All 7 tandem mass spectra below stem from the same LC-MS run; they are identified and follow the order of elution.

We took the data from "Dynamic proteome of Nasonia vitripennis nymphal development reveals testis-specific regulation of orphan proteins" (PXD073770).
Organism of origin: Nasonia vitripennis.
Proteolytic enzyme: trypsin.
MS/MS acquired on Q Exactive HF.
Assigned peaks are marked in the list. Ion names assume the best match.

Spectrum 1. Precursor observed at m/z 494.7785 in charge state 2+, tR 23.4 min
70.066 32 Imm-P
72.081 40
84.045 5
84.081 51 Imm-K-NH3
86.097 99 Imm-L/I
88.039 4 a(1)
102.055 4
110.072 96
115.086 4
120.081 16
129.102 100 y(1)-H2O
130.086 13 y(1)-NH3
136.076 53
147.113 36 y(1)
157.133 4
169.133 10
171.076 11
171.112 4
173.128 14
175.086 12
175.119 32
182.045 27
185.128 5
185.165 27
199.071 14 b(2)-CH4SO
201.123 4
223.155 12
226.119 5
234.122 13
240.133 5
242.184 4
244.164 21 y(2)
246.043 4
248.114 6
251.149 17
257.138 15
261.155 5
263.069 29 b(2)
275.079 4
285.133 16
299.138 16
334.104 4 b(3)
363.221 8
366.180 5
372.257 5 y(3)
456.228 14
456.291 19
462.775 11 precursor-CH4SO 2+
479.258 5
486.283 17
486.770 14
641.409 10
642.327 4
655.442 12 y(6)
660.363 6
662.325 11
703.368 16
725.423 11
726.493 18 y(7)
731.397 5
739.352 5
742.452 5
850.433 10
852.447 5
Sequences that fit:
1. DM[+15.9949]AGLLKPK	99%
PTMs: oxidation on M2

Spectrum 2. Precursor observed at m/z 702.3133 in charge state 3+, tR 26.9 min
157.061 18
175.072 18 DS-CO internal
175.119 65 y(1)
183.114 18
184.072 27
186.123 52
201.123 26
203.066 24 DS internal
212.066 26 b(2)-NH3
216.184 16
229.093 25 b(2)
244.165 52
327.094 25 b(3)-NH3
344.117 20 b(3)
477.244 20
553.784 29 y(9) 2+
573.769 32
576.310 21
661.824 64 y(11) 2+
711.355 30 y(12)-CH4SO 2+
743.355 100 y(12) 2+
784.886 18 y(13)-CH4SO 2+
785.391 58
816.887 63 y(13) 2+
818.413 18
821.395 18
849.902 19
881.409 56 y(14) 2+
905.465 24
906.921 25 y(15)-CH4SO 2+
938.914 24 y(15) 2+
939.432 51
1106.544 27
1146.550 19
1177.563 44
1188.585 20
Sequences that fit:
1. NNDEFYTDSNGREM[+15.9949]LKR	90%
PTMs: oxidation on M14

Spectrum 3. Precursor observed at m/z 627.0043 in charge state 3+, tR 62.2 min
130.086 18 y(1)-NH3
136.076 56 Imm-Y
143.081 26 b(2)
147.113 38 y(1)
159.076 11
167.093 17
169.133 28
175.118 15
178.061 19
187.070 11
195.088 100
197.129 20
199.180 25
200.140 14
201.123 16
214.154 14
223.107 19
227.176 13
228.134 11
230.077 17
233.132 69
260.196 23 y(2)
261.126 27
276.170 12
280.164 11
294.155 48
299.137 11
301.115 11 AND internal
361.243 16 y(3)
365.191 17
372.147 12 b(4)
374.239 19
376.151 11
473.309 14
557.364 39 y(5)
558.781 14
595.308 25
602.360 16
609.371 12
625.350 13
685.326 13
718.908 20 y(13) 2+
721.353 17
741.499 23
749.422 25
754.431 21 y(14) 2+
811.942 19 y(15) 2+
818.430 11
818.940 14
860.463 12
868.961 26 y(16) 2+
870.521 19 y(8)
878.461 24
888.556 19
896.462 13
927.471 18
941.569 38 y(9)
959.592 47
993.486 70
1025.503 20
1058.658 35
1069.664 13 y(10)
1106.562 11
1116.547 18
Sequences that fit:
1. AANDAGYFKAEIAPVTLK	99%
PTMs: none

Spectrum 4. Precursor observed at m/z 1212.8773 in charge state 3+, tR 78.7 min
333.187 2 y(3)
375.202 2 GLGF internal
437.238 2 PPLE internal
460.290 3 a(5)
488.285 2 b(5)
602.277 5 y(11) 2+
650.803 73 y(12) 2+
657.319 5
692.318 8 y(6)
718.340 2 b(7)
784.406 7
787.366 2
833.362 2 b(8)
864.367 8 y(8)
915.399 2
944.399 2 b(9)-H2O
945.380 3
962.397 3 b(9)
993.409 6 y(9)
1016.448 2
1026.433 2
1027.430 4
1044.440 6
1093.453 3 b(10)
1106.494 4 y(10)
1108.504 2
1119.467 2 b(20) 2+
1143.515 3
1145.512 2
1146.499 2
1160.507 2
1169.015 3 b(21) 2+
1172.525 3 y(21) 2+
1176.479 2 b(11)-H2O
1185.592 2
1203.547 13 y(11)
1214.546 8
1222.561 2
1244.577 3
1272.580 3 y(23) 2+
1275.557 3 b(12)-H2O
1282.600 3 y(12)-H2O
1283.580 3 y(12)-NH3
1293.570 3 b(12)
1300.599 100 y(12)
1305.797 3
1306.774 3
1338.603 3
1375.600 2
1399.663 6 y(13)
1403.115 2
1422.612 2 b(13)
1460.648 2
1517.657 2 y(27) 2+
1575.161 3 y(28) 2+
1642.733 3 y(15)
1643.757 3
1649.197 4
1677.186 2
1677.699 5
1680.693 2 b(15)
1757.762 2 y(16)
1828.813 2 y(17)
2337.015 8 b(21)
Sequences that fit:
1. LGLGFDDDEMTVEEEKADNEVPPLEGDTEEASR	99%
PTMs: none

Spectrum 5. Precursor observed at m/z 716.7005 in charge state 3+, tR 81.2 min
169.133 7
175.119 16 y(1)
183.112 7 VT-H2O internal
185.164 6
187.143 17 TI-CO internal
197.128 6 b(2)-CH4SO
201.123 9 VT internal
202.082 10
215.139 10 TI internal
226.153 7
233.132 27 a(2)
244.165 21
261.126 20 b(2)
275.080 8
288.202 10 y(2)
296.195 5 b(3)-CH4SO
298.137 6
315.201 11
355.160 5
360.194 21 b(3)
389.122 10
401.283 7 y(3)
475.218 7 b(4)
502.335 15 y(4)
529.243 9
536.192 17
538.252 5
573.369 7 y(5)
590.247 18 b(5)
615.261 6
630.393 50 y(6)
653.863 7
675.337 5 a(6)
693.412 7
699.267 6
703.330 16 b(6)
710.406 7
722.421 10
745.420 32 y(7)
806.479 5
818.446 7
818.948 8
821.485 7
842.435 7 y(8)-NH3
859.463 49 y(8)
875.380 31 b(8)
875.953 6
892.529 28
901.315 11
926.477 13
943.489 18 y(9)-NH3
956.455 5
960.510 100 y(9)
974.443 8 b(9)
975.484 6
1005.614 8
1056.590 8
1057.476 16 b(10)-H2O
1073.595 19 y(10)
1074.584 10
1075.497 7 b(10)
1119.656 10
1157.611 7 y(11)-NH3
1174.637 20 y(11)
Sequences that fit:
1. M[+15.9949]LVDDIGDVTITNDGATILR	99%
PTMs: oxidation on M1

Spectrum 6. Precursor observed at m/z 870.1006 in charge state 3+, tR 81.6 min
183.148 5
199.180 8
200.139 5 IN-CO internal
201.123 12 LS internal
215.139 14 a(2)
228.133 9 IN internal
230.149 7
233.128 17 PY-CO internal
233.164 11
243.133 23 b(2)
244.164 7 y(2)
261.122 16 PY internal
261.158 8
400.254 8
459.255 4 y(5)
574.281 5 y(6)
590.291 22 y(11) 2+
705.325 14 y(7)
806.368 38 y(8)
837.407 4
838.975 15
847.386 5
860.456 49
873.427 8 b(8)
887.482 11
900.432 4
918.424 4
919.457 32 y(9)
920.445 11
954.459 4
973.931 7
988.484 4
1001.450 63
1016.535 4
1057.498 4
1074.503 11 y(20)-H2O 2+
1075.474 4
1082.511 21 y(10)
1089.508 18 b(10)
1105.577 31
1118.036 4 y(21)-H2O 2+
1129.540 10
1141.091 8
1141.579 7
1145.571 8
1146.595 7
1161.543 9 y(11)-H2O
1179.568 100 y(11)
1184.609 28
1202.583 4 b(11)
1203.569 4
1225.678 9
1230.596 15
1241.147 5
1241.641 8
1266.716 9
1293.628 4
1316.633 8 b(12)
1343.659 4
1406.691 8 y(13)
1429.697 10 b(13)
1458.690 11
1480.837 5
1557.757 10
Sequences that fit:
1. IELSSSQQTDINLPYLTMDASGPK	99%
PTMs: none

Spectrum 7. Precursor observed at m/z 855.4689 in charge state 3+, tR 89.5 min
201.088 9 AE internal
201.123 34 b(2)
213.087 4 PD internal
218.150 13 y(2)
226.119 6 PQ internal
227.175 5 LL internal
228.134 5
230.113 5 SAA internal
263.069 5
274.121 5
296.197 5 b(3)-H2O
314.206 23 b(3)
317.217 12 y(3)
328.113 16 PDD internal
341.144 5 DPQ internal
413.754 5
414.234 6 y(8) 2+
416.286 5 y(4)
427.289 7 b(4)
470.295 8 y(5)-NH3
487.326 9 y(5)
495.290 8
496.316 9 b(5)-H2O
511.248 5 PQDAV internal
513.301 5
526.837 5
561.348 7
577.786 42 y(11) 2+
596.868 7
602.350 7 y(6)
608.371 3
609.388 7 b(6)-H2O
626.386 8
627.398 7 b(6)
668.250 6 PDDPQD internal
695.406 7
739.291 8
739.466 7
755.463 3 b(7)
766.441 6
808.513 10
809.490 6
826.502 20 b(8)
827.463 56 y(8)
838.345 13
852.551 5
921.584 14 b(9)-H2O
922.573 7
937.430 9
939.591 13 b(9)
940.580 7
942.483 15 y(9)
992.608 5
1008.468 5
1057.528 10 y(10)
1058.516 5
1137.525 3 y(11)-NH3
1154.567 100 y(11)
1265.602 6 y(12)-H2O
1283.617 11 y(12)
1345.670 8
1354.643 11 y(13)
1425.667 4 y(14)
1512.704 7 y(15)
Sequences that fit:
1. TVLLSLQALLSAAEPDDPQDAVVAK	99%
PTMs: none